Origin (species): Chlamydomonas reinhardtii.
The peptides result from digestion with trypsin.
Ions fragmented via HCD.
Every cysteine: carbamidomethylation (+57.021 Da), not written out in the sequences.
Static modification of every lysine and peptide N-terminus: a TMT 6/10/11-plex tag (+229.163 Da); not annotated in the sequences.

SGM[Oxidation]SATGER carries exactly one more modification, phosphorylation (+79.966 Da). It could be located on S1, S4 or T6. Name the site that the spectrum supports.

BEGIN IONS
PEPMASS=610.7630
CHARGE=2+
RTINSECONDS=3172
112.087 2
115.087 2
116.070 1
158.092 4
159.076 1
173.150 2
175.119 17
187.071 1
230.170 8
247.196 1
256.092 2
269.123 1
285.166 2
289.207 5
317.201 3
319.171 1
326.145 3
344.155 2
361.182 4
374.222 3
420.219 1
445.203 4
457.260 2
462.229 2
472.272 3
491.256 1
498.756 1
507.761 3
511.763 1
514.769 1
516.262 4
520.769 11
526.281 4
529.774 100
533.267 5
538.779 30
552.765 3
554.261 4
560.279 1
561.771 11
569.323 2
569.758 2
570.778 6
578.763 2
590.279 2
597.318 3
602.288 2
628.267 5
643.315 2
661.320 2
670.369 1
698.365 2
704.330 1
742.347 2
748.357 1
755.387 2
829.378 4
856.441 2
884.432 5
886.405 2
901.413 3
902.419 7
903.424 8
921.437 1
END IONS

Judged by y4 at 462.229 and y5 at 533.267, the fit is to S4 and not to T6. Judged by b1 at 317.201 and b2 at 374.222, the fit is to S4 and not to S1. SGM[Oxidation]S[Phospho]ATGER, with S4 as the site.

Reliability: 0.99
Explained peaks: 112.087: R-17 immonium, 158.092: y1-17, 175.119: y1, 230.170: intact tag, 289.207: a1, 317.201: b1, 344.155: y3-17, 361.182: y3, 374.222: b2, 445.203: y4-17, 457.260: b3-64, 462.229: y4, 533.267: y5, 561.771: precursor-98(2+), 578.763: precursor-64(2+), 590.279: b4-98, 602.288: y6-98, 661.320: b5-98